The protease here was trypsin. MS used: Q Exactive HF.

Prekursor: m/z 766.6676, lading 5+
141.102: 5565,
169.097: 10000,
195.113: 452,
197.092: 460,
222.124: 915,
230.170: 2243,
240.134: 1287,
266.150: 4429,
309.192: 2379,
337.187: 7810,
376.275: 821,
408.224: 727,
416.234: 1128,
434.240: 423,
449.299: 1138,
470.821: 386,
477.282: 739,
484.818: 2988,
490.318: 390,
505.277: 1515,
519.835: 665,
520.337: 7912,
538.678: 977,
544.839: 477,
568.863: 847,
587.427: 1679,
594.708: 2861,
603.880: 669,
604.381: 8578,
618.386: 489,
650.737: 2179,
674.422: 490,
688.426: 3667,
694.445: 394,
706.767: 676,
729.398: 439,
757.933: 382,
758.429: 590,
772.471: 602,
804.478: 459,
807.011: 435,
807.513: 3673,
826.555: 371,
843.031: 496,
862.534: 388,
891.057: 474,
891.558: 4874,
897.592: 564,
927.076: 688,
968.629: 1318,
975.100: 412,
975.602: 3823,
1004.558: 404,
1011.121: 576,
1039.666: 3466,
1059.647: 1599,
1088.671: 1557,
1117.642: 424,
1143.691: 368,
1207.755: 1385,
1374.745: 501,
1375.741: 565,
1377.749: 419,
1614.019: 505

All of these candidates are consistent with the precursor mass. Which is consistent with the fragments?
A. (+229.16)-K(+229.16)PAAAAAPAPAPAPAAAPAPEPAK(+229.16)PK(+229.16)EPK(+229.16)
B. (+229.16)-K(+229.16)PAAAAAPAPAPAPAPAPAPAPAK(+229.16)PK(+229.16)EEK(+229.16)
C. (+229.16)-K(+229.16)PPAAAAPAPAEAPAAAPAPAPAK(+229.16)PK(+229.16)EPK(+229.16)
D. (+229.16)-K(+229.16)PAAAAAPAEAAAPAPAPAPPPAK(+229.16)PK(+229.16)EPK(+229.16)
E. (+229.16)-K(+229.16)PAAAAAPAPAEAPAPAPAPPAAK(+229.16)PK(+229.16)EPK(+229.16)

Best fit: B
A count of matched b and y ions gives 17 for A, 31 for B, 2 for C, 12 for D and 13 for E.

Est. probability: 99%
Ion assignments:
141.102  internal-PA-CO
169.097  internal-PA
230.170  cleaved tag
240.134  internal-PAA
266.150  internal-PAP
337.187  internal-APAP
376.275  y1
434.240  internal-PAPAP
449.299  b5^2
484.818  b6^2
505.277  internal-PAPAPA
520.337  b7^2
538.678  y8^3
544.839  y5^2
568.863  b8^2
587.427  b1
594.708  y10^3
604.381  b9^2
618.386  y11^3
650.737  y12^3
674.422  y13^3
688.426  b11^2
694.445  internal-PAPAK(+229.16)
706.767  y14^3
772.471  b13^2
807.513  y8^2
826.555  b4
843.031  y9^2
891.558  y10^2
897.592  b5
927.076  y11^2
968.629  b6
975.602  y12^2
1011.121  y13^2
1039.666  b7
1059.647  y14^2
1088.671  y5
1143.691  y16^2
1207.755  b9
1614.019  y8
Looks chimeric with: (+229.16)-ADIAESQVNK(+229.16) (2+), giving b2 416.234, y2 490.318, b5 729.398, y5 804.478, y7 1004.558, y8 1117.642